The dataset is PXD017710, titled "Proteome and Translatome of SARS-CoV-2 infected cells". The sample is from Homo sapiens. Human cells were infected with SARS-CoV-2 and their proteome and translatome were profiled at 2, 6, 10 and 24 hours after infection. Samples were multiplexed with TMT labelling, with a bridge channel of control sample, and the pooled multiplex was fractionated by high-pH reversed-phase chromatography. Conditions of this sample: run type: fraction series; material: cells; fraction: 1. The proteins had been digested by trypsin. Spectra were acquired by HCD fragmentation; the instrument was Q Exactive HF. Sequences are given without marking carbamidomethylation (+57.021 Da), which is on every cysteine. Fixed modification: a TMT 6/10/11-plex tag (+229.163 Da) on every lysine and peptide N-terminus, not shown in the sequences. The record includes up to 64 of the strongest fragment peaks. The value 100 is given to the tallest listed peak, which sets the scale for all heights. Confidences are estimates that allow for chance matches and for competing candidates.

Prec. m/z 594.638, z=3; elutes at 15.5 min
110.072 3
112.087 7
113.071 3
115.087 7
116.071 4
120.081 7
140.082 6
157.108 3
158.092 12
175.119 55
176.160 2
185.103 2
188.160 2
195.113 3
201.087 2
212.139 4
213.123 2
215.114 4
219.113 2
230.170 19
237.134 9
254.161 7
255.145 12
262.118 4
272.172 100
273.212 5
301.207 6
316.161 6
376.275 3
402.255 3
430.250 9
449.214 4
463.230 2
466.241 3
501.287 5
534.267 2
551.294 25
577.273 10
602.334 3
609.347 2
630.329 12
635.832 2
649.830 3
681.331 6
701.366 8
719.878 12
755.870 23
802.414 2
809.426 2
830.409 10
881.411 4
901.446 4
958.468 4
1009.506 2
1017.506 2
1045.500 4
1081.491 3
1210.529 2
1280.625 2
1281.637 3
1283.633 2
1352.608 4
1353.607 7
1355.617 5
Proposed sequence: AEAEAEAGSPRPDPR
Estimated confidence: very high, 99%
Elemental formula: C71[13C]4H121N22[15N]O27 | Cleavages seen: 12 of 14 | Species: Homo sapiens | Measured neutral mass: 1780.892 Da
Ions assigned: 112.087 [immonium R-NH3], 157.108 [y1-H2O], 158.092 [y1-NH3], 175.119 [y1], 201.087 [int. EA], 230.170 [whole tag], 254.161 [y2-H2O], 255.145 [y2-NH3], 272.172 [y2], 273.212 [a1], 301.207 [b1], 402.255 [a2], 430.250 [b2], 466.241 [y4-H2O], 501.287 [b3], 602.334 [a4], 630.329 [b4], 649.830 [b11++], 701.366 [b5], 755.870 [b13++], 802.414 [a6], 830.409 [b6], 901.446 [b7], 958.468 [b8], 1017.506 [a9], 1045.500 [b9]